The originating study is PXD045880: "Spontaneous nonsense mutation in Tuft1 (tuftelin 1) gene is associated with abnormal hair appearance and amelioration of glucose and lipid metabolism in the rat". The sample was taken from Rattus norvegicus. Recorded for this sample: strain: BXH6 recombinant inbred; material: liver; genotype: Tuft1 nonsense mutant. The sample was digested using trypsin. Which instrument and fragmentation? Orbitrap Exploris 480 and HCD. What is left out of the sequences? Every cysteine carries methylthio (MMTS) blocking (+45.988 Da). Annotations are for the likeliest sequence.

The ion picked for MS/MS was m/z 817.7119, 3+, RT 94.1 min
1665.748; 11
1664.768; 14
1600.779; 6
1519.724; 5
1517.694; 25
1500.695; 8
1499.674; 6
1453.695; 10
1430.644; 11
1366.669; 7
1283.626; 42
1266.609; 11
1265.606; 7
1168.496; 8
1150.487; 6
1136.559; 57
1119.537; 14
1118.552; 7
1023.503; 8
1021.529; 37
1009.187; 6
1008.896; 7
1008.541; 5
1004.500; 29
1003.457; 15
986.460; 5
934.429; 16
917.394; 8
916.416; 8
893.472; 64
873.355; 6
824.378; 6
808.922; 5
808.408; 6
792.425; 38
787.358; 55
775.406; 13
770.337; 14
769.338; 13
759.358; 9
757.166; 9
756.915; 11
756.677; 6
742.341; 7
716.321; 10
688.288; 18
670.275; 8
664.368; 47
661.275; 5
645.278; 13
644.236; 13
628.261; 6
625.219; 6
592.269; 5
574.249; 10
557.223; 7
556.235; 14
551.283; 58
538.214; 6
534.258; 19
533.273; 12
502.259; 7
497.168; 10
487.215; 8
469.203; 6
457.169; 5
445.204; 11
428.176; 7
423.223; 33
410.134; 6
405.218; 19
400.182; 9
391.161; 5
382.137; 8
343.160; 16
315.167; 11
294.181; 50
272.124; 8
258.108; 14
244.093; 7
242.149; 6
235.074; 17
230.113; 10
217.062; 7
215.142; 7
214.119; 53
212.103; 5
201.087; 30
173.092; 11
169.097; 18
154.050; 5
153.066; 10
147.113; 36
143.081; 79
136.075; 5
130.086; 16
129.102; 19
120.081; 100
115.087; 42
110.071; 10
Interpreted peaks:
147.113,y1
294.181,y2
423.223,y3
551.283,y4
664.368,y5
792.425,y6
893.472,y7
1021.529,y8
1136.559,y9
1283.626,y10
1517.694,y12
1664.768,y13
143.081,b2
214.119,b3
343.160,b4
400.182,b5
487.215,b6
574.249,b7
688.288,b8
787.358,b9
934.429,b10
1168.496,b12
129.102,y1-H2O
130.086,y1-NH3
533.273,y4-H2O
534.258,y4-NH3
1004.500,y8-NH3
502.259,y8-H2O^2
1118.552,y9-H2O
1119.537,y9-NH3
1265.606,y10-H2O
1266.609,y10-NH3
1366.669,y11-CH4SO
1453.695,y12-CH4SO
1499.674,y12-H2O
824.378,y13-NH3^2
469.203,b6-H2O
556.235,b7-H2O
670.275,b8-H2O
770.337,b9-NH3
916.416,b10-H2O
917.394,b10-NH3
1150.487,b12-H2O
115.087,a2
315.167,a4
759.358,a9
173.092,AE-CO internal
201.087,AE internal
212.103,QT-H2O internal
217.062,SM[+15.9949]-H2O internal
230.113,QT internal
235.074,SM[+15.9949] internal
242.149,QI internal
244.093,DQ internal
258.108,QE internal
272.124,AAE internal
391.161,FDQ internal
497.168,SM[+15.9949]FD internal
120.081,imm(F)
Proposed sequence: AAAEGSSNVFSM[+15.9949]FDQTQIQEFK
Confidence in the match: 0.99
Precursor mass error: +3.2 ppm | Bonds covered: 19 of 21 | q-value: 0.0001 | Measured neutral mass: 2450.114 Da | Order taken from the database: S11-M12